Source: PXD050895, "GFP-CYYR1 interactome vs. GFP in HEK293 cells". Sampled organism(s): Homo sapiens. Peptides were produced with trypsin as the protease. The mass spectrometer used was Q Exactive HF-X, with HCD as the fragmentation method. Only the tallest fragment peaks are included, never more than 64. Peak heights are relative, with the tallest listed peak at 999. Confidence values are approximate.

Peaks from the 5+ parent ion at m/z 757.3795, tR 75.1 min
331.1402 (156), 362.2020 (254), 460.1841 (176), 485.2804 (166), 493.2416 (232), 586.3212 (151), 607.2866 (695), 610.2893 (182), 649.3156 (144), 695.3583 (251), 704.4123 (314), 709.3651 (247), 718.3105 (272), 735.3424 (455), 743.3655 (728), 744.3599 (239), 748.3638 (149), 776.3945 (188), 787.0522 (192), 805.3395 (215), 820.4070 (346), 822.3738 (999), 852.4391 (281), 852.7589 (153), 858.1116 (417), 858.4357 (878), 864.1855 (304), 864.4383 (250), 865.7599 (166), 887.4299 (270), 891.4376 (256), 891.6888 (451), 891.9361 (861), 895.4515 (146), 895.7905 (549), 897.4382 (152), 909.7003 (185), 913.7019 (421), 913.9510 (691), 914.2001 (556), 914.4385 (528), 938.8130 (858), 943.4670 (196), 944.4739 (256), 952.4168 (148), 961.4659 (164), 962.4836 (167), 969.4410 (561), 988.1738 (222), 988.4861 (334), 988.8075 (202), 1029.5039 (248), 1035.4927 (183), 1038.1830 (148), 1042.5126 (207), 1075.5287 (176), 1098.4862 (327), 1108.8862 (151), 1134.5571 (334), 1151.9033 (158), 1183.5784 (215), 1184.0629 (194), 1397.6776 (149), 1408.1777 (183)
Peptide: MAQEVLTHLKEHPDAWTRVDTILEFSQNMNTK
Est. probability: 0.90
Error: +1.5 ppm
Explained intensity: 36%
Bonds covered: 13 of 31
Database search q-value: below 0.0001
From protein: Exportin-1 (XPO1, O14980)
Protein positions: 45-76
Neutral mass: 3781.861 Da
Order taken from the database: M1-Q3, L6-H12, P13-R18, V19-I22, N30-K32
Interpreted peaks:
| m/z | ion |
|---|---|
| 331.1402 | b3+ |
| 362.2020 | y3+ |
| 460.1841 | b4+ |
| 493.2416 | y4+ |
| 607.2866 | y5+ |
| 709.3651 | b12++ |
| 718.3105 | y6-NH3+ |
| 735.3424 | y6+ |
| 805.3395 | y7-NH3+ |
| 820.4070 | y14++ |
| 822.3738 | y7+ |
| 858.1116 | b22+++ |
| 895.7905 | b23+++ |
| 938.8130 | b24+++ |
| 952.4168 | y8-NH3+ |
| 969.4410 | y8+ |
| 1075.5287 | y27+++ |
| 1098.4862 | y9+ |
| 1183.5784 | y20++ |